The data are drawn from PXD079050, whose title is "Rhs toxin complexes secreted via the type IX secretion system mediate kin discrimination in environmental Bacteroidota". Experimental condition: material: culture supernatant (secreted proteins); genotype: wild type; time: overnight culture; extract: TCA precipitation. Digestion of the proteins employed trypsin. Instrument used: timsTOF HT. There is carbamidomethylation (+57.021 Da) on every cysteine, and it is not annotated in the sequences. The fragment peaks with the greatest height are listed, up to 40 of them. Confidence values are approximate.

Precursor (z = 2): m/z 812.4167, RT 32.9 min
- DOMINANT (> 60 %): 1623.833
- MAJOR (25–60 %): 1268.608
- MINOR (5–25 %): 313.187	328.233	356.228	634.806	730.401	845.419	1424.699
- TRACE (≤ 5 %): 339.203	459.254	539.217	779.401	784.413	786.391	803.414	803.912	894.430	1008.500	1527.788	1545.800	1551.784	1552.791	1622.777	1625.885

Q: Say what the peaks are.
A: 459.254 y3+ +FHR, 730.401 y6+ +GTI, 845.419 y7+ +D, 1008.500 y8+ +Y, 1268.608 y10+ +PY, 634.806 y10++, 1424.699 y12+ +GV, 1552.791 y13+ +K, 356.228 b4+, 779.401 b7+ +PYY, 894.430 b8+ +D, 339.203 b4-NH3+, 328.233 a4+, 803.414 p-H2O++, 803.912 p-NH3++, 1623.833 p+, 539.217 int. PYYD

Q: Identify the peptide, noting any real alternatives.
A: {"AKGVPYYDGTIFHR": "99%"}

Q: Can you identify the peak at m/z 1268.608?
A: m/z 1268.608, ion y10+, the last 10 residues (PYYDGTIFHR), charge 1+.